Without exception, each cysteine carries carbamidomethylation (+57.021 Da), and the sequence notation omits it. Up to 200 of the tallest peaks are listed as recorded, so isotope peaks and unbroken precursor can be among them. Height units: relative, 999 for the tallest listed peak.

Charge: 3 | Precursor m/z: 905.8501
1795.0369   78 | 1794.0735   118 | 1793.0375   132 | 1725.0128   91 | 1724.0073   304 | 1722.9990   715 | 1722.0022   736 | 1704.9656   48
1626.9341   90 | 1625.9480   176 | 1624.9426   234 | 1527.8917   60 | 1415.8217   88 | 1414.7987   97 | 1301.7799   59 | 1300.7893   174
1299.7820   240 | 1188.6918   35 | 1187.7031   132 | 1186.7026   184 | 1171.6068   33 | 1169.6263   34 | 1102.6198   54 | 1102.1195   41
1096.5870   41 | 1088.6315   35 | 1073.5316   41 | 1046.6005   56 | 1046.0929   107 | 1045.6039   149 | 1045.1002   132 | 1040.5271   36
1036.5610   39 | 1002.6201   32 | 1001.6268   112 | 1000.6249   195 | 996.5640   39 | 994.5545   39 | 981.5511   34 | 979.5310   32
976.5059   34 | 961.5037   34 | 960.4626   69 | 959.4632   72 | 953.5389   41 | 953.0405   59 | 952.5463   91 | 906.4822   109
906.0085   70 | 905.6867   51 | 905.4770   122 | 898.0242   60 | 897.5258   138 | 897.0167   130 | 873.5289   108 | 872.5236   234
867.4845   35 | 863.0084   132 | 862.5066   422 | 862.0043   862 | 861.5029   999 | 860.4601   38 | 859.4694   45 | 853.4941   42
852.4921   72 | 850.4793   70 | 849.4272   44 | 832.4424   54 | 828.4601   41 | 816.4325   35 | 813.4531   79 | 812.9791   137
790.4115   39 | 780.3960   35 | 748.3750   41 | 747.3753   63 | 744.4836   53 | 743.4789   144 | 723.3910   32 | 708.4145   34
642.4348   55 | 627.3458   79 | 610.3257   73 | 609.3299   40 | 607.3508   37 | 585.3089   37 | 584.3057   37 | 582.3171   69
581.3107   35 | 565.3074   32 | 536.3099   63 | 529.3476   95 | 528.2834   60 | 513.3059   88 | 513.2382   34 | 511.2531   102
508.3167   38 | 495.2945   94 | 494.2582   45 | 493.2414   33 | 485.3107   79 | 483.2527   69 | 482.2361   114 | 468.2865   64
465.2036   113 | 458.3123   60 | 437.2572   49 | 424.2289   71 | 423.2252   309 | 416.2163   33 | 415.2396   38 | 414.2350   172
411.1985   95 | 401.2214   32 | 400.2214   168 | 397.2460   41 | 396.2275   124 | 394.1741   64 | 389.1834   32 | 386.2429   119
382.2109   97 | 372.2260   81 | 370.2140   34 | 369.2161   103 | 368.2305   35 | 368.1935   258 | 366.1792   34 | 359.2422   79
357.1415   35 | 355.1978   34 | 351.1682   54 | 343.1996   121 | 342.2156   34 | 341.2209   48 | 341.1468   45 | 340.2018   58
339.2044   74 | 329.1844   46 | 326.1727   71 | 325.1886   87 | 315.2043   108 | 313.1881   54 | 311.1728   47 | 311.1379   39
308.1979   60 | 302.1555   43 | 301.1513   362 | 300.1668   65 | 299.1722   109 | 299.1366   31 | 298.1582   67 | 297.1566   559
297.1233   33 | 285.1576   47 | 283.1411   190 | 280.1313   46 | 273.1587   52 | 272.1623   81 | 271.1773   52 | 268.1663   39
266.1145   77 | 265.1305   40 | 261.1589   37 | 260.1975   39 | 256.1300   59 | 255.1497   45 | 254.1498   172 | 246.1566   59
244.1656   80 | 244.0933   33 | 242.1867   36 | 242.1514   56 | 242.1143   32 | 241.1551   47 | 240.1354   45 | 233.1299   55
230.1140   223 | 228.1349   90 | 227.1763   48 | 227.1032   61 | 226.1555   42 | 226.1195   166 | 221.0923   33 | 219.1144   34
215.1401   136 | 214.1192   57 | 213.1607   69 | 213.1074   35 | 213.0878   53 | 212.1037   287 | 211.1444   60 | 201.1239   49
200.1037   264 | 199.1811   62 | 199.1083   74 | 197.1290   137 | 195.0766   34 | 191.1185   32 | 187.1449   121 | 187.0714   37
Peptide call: LTGAAVNPAQAPPLDLWKETLAVLAR
Estimated probability: 99%
Runners-up: n/a
Monoisotopic mass: 2714.5119 Da
Precursor mass error: +6.1 ppm
Intensity explained: 69%
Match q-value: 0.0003
Species: Nitrospira moscoviensis
Order taken from the database: L1-T2, A9-Q10, A25-R26
Marked peaks:
- a2, 187.1449
- b2-18, 197.1290
- internal AQ, 200.1037
- internal PL, 211.1444
- internal NP, 212.1037
- internal NP 13C, 213.1074
- internal VL, 213.1607
- internal VN, 214.1192
- b2, 215.1401
- internal TGA, 230.1140
- internal AAV, 242.1514
- a3, 244.1656
- y2, 246.1566
- b3-18, 254.1498
- b3, 272.1623
- internal NPA, 283.1411
- internal AVN, 285.1576
- internal PAQ, 297.1566
- internal PAQ 13C, 298.1582
- internal GAAV, 299.1722
- internal TGAA, 301.1513
- internal TGAA 13C, 302.1555
- internal PPL, 308.1979
- internal VNP, 311.1728
- a4, 315.2043
- b4-18, 325.1886
- internal PLD, 326.1727
- y3-17, 342.2156
- b4, 343.1996
- y3, 359.2422
- internal PAQA, 368.1935
- internal AVNP, 382.2109
- a5, 386.2429
- b5-18, 396.2275
- internal NPAQ, 411.1985
- b5, 414.2350
- b5 13C, 415.2396
- internal PPLD, 423.2252
- internal PPLD 13C, 424.2289
- y4, 458.3123
- a6, 485.3107
- b6-18, 495.2945
- b6, 513.3059
- internal LDLW, 528.2834
- y5, 529.3476
- internal PPLDL, 536.3099
- b7-18, 609.3299
- b7-17, 610.3257
- b7, 627.3458
- y6, 642.4348
- y7, 743.4789
- y7 13C, 744.4836
- y14^2, 812.9791
- y15-18^2, 852.4921
- y15^2, 861.5029
- y15^2 13C, 862.0043
- y15^2 13C2, 862.5066
- y15^2 13C3, 863.0084
- y8, 872.5236
- y8 13C, 873.5289
- y16^2, 897.0167
- y16^2 13C, 897.5258
- y16^2 13C2, 898.0242
- y17-17^2, 952.5463
- y17-17^2 13C, 953.0405
- y17-17^2 13C2, 953.5389
- y18^2, 996.5640
- y9, 1000.6249
- y9 13C, 1001.6268
- y19^2, 1045.1002
- y19^2 13C, 1045.6039
- y20^2, 1102.1195
- y20^2 13C, 1102.6198
- b13-17, 1171.6068
- y10, 1186.7026
- y10 13C, 1187.7031
- y11, 1299.7820
- y11 13C, 1300.7893
- y12, 1414.7987
- y13, 1527.8917
- y14, 1624.9426
- y14 13C, 1625.9480
- y15-17, 1704.9656
- y15, 1722.0022
- y15 13C, 1722.9990
- y15 13C2, 1724.0073
- y15 13C3, 1725.0128
- y16, 1793.0375

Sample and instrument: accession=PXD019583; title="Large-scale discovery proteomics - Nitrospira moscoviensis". Taxonomy: Nitrospira moscoviensis. Recorded for this sample: strain: M-1; genome: NZ_CP011801.1; material: cells; medium: NOB mineral salts medium with nitrite; setting: membrane bioreactor, steady state; extract: membrane protein fraction (DDM solubilised). Enzyme used for proteolysis: trypsin. The spectra were recorded on Q Exactive.